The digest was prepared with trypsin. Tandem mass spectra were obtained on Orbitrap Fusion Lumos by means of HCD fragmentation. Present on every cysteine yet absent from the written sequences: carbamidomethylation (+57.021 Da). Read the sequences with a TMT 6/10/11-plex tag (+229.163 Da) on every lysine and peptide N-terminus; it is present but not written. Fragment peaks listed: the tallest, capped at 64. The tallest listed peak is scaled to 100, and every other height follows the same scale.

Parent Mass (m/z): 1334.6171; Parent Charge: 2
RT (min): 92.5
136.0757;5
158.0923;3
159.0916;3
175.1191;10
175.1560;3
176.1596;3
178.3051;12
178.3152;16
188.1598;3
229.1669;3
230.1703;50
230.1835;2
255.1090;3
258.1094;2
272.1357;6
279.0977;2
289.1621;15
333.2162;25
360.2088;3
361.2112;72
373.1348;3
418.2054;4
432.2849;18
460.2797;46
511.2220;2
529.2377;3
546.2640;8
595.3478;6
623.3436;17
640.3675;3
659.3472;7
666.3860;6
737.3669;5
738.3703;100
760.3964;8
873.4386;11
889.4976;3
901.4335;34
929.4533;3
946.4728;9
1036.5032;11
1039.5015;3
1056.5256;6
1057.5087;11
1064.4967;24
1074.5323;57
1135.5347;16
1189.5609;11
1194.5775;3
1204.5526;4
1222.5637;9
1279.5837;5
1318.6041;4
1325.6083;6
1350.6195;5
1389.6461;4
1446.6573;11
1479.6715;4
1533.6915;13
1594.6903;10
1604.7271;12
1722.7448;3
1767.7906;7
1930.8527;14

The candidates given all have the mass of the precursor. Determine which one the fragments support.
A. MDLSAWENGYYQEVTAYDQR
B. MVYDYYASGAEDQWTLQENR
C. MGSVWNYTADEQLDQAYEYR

Answer: B (MVYDYYASGAEDQWTLQENR). Totals of matched b and y ions: 3 for A, 29 for B and 3 for C.

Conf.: 99%
Labelled peaks: 175.1191: y1 | 289.1621: y2 | 418.2054: y3 | 546.2640: y4 | 659.3472: y5 | 760.3964: y6 | 946.4728: y7 | 1074.5323: y8 | 1189.5609: y9 | 1318.6041: y10 | 1389.6461: y11 | 1446.6573: y12 | 1533.6915: y13 | 1604.7271: y14 | 1767.7906: y15 | 1930.8527: y16 | 361.2112: b1 | 460.2797: b2 | 623.3436: b3 | 738.3703: b4 | 901.4335: b5 | 1064.4967: b6 | 1135.5347: b7 | 1222.5637: b8 | 1279.5837: b9 | 1350.6195: b10 | 1479.6715: b11 | 1594.6903: b12 | 1722.7448: b13 | 158.0923: y1-NH3 | 272.1357: y2-NH3 | 529.2377: y4-NH3 | 929.4533: y7-NH3 | 1056.5256: y8-H2O | 1057.5087: y8-NH3 | 1204.5526: b8-H2O | 333.2162: a1 | 432.2849: a2 | 595.3478: a3 | 873.4386: a5 | 1036.5032: a6 | 1194.5775: a8 | 1325.6083: precursor-H2O^2 | 258.1094: QE internal | 279.0977: YD internal | 373.1348: EDQ internal | 136.0757: immonium Y | 159.0916: immonium W | 230.1703: whole tag